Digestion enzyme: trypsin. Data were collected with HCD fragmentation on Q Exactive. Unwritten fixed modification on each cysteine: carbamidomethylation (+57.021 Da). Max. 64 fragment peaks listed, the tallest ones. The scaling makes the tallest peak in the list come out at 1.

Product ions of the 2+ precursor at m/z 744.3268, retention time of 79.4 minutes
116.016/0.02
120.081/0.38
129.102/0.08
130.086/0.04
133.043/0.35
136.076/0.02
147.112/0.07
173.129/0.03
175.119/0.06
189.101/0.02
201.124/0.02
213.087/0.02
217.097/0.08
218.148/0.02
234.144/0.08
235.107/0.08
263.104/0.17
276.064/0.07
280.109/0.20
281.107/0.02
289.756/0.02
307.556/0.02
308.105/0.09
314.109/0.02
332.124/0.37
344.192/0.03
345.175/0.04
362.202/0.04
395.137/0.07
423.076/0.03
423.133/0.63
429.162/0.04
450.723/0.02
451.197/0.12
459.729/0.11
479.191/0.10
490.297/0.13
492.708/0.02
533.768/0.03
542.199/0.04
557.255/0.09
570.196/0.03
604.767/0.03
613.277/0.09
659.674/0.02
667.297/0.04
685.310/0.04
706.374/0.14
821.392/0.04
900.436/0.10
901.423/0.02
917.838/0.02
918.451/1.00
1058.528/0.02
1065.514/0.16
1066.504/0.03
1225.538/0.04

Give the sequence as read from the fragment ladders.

The precursor ion (m/z 744.3268, charge 2+) has a neutral mass of 1486.639 Da.

y ladder as read from the C-terminus, with water plus a proton (19.018) as the base:
y1 147.112: +128.094 = K
y2 234.144: +87.032 = S
y3 362.202: +128.058 = Q
y4 490.297: +128.095 = K
y6 706.374: +216.077 = tentatively D + T, or E + S, order unknown
y7 821.392: +115.018 = D
y8 918.451: +97.059 = P
y9 1065.514: +147.063 = F
y10 1225.538: +160.024 = C(+57.02)
Final y -> MH+: 262.11 = tentatively D + F, order unknown

The b series goes from the N-terminus, and its starting value is a proton (1.007):
b2 263.104: +262.097 = tentatively D + F, or M + M, order unknown
b3 423.133: +160.029 = C(+57.02)
b4 570.196: +147.063 = F

That gives <gap 262.097>CFPD<gap 216.077>KQSK; these steps do not settle the rest.

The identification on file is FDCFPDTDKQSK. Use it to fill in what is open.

FD accounts for the 262.097 gap (calc. 262.095).
TD accounts for the 216.077 gap (calc. 216.075).
The peptide's calculated mass is 1486.640 Da.

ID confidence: near certain
What each peak is: 147.11: y1, 234.14: y2, 362.20: y3, 490.30: y4, 706.37: y6, 821.39: y7, 918.45: y8, 459.73: y8++, 1065.51: y9, 1225.54: y10, 613.28: y10++, 263.10: b2, 423.13: b3, 570.20: b4, 129.10: y1-H2O, 130.09: y1-NH3, 344.19: y3-H2O, 345.18: y3-NH3, 900.44: y8-H2O, 901.42: y8-NH3, 450.72: y8-H2O++, 604.77: y10-NH3++, 235.11: a2, 395.14: a3, 213.09: internal PD, 276.06: internal DC, 280.11: internal CF-CO, 308.11: internal CF, 429.16: internal PDTD, 557.26: internal PDTDK, 685.31: internal PDTDKQ, 120.08: imm. F, 133.04: imm. C(cam)